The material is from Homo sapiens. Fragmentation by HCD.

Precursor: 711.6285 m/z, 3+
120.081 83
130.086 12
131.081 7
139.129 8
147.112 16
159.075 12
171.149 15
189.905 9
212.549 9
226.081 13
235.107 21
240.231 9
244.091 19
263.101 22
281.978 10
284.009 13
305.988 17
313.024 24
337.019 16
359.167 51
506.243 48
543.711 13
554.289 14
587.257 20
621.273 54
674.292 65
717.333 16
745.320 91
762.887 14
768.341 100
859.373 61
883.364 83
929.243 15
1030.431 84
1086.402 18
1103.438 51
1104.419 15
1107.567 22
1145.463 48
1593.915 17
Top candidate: DSRPMSANEDFDFDTEEK 0.99
Modifications: none
Precursor error: -0.2 ppm
Intensity explained: 82%
Bond coverage: 12 of 17
Protein: Putative ankyrin repeat domain-containing protein 26-like protein (ANKRD26P1, Q6NSI1)
Location: 275-292
Measured neutral mass: 2131.864 Da
Assignments: 120.081 -> imm(F) | 130.086 -> y1-NH3 | 131.081 -> internal SA-CO | 147.112 -> y1 | 159.075 -> internal SA | 226.081 -> internal NE-H2O | 235.107 -> internal DF-CO | 244.091 -> internal NE | 263.101 -> internal DF | 359.167 -> b3 | 506.243 -> y4 | 543.711 -> b10-NH3(2+) | 587.257 -> b5 | 621.273 -> y5 | 674.292 -> b6 | 717.333 -> a7 | 745.320 -> b7 | 768.341 -> y6 | 859.373 -> b8 | 883.364 -> y7 | 1030.431 -> y8 | 1086.402 -> b10-NH3 | 1103.438 -> b10 | 1145.463 -> y9